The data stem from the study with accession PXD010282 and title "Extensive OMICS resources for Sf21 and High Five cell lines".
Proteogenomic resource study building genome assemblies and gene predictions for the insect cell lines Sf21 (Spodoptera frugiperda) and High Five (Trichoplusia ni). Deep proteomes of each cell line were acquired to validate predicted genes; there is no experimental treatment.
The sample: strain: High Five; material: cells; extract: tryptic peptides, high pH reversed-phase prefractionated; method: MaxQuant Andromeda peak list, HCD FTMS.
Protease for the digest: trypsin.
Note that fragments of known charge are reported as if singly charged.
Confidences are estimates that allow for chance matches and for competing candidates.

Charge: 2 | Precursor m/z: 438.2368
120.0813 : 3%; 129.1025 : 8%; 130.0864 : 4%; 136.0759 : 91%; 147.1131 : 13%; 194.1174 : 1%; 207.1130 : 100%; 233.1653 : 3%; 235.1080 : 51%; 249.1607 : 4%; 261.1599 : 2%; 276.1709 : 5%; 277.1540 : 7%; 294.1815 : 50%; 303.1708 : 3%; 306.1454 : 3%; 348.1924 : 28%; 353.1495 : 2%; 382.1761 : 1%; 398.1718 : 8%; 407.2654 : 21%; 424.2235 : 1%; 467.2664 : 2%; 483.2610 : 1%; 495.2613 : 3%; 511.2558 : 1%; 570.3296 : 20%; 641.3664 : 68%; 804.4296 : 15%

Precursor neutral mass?
Result 874.459 Da; calc: (m/z − 1.00728) × 2.

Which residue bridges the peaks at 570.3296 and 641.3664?
Here the gap is 71.0368, a match for alanine (A) with its residue mass of 71.0371.

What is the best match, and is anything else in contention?
AYAYLFK
How sure: 99%

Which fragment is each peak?
m/z 207.1130: a_2+
m/z 136.0759: imm(Y)
m/z 641.3664: y_5+
m/z 235.1080: b_2+
m/z 294.1815: y_2+
m/z 348.1924: int(AYL)
m/z 407.2654: y_3+
m/z 570.3296: y_4+
m/z 804.4296: y_6+
m/z 147.1131: y_1+
m/z 129.1025: y_1-H2O+
m/z 398.1718: int(YAY)
m/z 277.1540: y_2-NH3+
m/z 276.1709: y_2-H2O+
m/z 130.0864: y_1-NH3+
m/z 306.1454: b_3+
m/z 120.0813: imm(F)
m/z 233.1653: int(LF-CO)
m/z 495.2613: int(AYLF)
m/z 261.1599: int(LF)
m/z 424.2235: int(YLF)
m/z 511.2558: int(YAYL)

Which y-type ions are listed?
y1, y2, y3, y4, y5 and y6.

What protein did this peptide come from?
Ras-related protein Rab-2A (LOC118265658, A0A9R0EHD0, Spodoptera frugiperda), residues 2 to 8 (shared; other genes: 2).

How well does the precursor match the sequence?
Error +0.2 ppm vs. calculated m/z 438.2367.

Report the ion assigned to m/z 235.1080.
The ion observed at m/z 235.1080 is b_2+. It represents the first 2 residues (AY), charge 1+.